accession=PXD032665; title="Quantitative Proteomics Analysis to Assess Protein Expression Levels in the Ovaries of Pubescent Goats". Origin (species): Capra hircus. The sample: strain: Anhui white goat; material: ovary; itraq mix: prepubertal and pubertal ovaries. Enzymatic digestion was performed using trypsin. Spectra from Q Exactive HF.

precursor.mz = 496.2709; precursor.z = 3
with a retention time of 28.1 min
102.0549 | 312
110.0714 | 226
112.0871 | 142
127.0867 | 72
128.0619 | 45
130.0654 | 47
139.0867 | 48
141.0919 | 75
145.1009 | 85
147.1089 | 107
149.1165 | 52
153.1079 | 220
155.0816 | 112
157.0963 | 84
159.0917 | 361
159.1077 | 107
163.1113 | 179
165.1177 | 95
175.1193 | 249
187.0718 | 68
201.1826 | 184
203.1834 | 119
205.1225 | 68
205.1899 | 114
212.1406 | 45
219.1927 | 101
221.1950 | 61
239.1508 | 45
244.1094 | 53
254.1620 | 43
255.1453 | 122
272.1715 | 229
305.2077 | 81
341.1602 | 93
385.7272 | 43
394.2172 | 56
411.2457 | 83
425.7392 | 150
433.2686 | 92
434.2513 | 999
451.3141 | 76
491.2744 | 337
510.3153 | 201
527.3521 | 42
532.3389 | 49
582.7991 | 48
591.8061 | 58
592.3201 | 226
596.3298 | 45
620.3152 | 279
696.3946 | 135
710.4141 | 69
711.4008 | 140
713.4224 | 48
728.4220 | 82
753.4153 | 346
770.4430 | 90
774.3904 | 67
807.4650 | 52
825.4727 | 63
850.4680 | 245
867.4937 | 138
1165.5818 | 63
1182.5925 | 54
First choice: (itraq8)-EGEPGWVRPR
Confidence: near certain, 99%
Modified residues: an iTRAQ 8-plex tag on the N-terminus; Formula: C59[13C]7H103N20[15N]O18; Calculated monoisotopic mass: 1485.7995 Da; Error: -5.8 ppm; Intensity explained: 63%; Backbone bonds with an ion: 7 of 9; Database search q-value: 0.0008
Identified fragments: {"immonium E": 102.0549, "immonium R-17": 112.0871, "internal PG-28": 127.0867, "internal PG": 155.0816, "immonium W": 159.0917, "y1": 175.1193, "internal GE": 187.0718, "internal GW": 244.1094, "y2-18": 254.1620, "y2-17": 255.1453, "y2": 272.1715, "internal PGW": 341.1602, "y6(2+)": 385.7272, "y3-17": 411.2457, "y7-17(2+)": 425.7392, "b1": 434.2513, "b2": 491.2744, "y4-17": 510.3153, "a3": 592.3201, "internal PGWVR": 596.3298, "b3": 620.3152, "y5-17": 696.3946, "y5": 713.4224, "y6-17": 753.4153, "y6": 770.4430, "b5": 774.3904, "y7-17": 850.4680, "y7": 867.4937}